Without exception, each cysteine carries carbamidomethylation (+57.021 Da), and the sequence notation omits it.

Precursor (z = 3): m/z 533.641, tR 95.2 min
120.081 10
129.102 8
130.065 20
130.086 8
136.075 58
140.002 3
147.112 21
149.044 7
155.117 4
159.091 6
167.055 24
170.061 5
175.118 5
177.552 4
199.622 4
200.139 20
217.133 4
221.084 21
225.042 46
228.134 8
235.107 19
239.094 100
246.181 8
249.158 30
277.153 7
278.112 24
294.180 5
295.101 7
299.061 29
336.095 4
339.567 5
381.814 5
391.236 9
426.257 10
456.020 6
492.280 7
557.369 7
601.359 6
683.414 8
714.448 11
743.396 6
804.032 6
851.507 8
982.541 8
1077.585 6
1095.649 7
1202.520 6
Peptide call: IYNILMHINQIVK
Confidence: 99%
Runners-up: -
PTMs: none
Theoretical neutral mass: 1597.9014 Da
Bonds covered: 7 of 12
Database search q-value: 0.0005
Protein: Importin beta-like protein KAP120 (KAP120, Q02932)
Protein positions: 151-163
Protein's organism: Saccharomyces cerevisiae
Measured neutral mass: 1597.901 Da
Labelled peaks: y1-H2O+ = 129.102 | y1-NH3+ = 130.086 | Y immonium = 136.075 | y1+ = 147.112 | y2+ = 246.181 | a2+ = 249.158 | b2+ = 277.153 | y7++ = 426.257 | y5+ = 601.359 | y6+ = 714.448 | y7+ = 851.507 | y8+ = 982.541

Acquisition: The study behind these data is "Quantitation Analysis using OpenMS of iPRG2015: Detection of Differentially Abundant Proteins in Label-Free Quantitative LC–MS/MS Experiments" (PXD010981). Derived from Saccharomyces cerevisiae. Recorded for this sample: strain: S288c (ATCC 204508); material: tryptic digest of whole cells with spiked-in protein digests; spike-in mixture: sample 1. Proteolysis was carried out with trypsin. Fragmentation: HCD; instrument: Q Exactive.